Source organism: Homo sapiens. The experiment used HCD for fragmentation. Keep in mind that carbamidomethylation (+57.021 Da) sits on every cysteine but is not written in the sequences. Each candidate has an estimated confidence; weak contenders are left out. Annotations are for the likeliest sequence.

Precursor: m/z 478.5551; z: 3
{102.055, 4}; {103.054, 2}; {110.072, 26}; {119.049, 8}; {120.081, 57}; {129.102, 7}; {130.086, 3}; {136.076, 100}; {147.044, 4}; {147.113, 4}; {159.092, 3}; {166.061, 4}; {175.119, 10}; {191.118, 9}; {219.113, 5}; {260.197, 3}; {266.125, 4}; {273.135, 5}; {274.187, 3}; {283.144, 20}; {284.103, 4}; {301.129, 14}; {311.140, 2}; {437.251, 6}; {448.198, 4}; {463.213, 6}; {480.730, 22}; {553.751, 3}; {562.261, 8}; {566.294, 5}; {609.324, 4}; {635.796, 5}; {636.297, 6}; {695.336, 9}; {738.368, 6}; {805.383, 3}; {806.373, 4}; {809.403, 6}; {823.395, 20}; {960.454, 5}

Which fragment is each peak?
175.12 y1 | 274.19 y2 | 437.25 y3 | 566.29 y4 | 695.34 y5 | 823.40 y6 | 960.45 y7 | 480.73 y7^2 | 562.26 y8^2 | 635.80 y9^2 | 311.14 b2 | 805.38 y6-18 | 806.37 y6-17 | 553.75 y8-17^2 | 283.14 a2 | 266.13 internal HQ | 273.14 internal YH-28 | 301.13 internal YH | 448.20 internal FYH | 102.06 immonium E | 110.07 immonium H | 120.08 immonium F | 136.08 immonium Y | 636.30 y9^2 isotope

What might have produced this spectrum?
#1 YFYHQEEYVR (99%)

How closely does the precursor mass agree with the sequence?
The theoretical value, m/z 478.5543, yields a relative error of +1.6 ppm.

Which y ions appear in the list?
y1, y2, y3, y4, y5, y6, y7, y8 and y9.